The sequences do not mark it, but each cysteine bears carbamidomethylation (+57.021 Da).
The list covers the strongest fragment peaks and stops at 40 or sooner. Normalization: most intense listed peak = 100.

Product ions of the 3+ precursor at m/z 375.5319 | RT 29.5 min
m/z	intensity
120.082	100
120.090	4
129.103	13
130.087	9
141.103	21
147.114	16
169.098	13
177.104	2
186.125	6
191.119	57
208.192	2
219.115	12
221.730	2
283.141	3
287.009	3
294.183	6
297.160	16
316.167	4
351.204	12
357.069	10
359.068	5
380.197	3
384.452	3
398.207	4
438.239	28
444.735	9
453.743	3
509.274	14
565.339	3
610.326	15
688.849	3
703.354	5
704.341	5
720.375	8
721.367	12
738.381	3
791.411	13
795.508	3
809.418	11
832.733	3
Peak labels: y1 +K (147.114), y2 +F (294.183), y3 +G (351.204), y4 +S (438.239), y5 +A (509.274), y6 +T (610.326), y7 +Q (738.381), y8 +A (809.418), y9(2+) +P (453.743), b2 +AF (219.115), b3 +P (316.167), y1-18 (129.103), y1-17 (130.087), y7-18 (720.375), y7-17 (721.367), y8-18 (791.411), y9-18(2+) (444.735), a2 (191.119), int. PA-28 (141.103), int. PA (169.098), int. PAQ (297.160), int. PAQT (398.207), imm F (120.082)
Peptide call: AFPAQTASGFK
ID confidence: high, 99%
PTMs: none
Calculated mass: 1123.5662 Da
Intensity explained: 86%
Cleavages seen: 9 of 10
Source protein: BAR/IMD domain-containing adapter protein 2 (BAIAP2, Q9UQB8)
Protein positions: 477-487
Observed mass: 1123.574 Da
Residues whose order the peaks leave open: A1-F2

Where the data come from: The biological source of the sample is Homo sapiens. Proteins were digested with trypsin. Fragmentation type: HCD.